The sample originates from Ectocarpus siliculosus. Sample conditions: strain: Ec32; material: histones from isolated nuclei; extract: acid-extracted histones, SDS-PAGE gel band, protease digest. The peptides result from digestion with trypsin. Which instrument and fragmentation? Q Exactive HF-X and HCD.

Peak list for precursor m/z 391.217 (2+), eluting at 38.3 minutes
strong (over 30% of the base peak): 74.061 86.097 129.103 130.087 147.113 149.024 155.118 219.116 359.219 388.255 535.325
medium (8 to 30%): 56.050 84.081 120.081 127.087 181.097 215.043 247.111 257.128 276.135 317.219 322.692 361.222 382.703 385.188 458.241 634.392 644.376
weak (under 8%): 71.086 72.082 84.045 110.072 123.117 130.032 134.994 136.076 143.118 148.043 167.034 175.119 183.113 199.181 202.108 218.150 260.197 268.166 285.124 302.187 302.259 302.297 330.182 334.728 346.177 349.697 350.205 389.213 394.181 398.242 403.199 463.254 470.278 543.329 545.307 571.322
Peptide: M(+15.99)VFAGIK
Confidence: near certain
Mods: oxidation on M1 | Chemical formula: C36H60N8O9S | Theoretical neutral mass: 780.4204 Da | Backbone bonds with an ion: 6 of 6 | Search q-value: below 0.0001 | Species: Ectocarpus siliculosus | Measured neutral mass: 780.419 Da
Peak annotations: 72.082 [immonium V] | 84.081 [immonium K-NH3] | 86.097 [immonium L/I] | 120.081 [immonium F] | 129.103 [y1-H2O+] | 130.087 [y1-NH3+] | 147.113 [y1+] | 183.113 [b2-CH4SO+] | 219.116 [a2+] | 247.111 [b2+] | 260.197 [y2+] | 268.166 [y5++] | 276.135 [int. FAG] | 317.219 [y3+] | 330.182 [b3-CH4SO+] | 359.219 [precursor-CH4SO++] | 382.703 [precursor-NH3++] | 388.255 [y4+] | 394.181 [b3+] | 458.241 [b5-CH4SO+] | 535.325 [y5+] | 571.322 [b6-CH4SO+] | 634.392 [y6+]